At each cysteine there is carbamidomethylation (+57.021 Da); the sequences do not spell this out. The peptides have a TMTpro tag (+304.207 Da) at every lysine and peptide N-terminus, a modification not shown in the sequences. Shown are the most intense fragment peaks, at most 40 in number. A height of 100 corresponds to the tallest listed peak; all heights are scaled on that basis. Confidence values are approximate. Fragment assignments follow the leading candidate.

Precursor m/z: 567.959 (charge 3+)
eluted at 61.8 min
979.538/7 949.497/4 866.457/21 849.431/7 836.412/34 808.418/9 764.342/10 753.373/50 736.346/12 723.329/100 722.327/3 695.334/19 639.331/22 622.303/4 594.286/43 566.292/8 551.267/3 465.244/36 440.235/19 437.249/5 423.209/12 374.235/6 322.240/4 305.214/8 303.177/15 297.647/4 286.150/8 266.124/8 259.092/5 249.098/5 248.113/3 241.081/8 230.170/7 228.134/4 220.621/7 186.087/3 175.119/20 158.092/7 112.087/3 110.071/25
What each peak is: 175.119 (y1), 303.177 (y2), 440.235 (y3), 220.621 (y3 2+), 639.331 (y5), 753.373 (y6), 866.457 (y7), 979.538 (y8), 465.244 (b1), 594.286 (b2), 723.329 (b3), 836.412 (b4), 949.497 (b5), 158.092 (y1-NH3), 286.150 (y2-NH3), 423.209 (y3-NH3), 551.267 (y4-NH3), 622.303 (y5-NH3), 736.346 (y6-NH3), 849.431 (y7-NH3), 437.249 (a1), 566.292 (a2), 695.334 (a3), 808.418 (a4), 186.087 (internal NA), 228.134 (internal LN), 241.081 (internal EE-H2O), 259.092 (internal EE), 266.124 (internal QH), 110.071 (imm. H), 112.087 (imm. R-NH3), 305.214 (intact tag)
Best hit: CEELLNAQHQR (0.99)
Modified residues: only the fixed ones
Elemental formula: C64[13C]7H117N21[15N]2O23S
Share of listed intensity explained: 93%
Backbone bonds with an ion: 9 of 10
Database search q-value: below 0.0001
Protein: Coiled-coil domain-containing protein 91 (CCDC91, Q7Z6B0)
Position in protein: 247-257
Species: Homo sapiens

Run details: Sample: Homo sapiens. Cardiomyocytes were lysed in SDS, reduced, alkylated, digested with trypsin, labelled with TMTpro, pooled and split into 20 high-pH fractions. FFPE heart tissue was digested label-free. Both were run on nanoLC C18 with Orbitrap Exploris 480 DDA. Protein digestion was performed with trypsin. These are HCD spectra acquired on Orbitrap Exploris 480.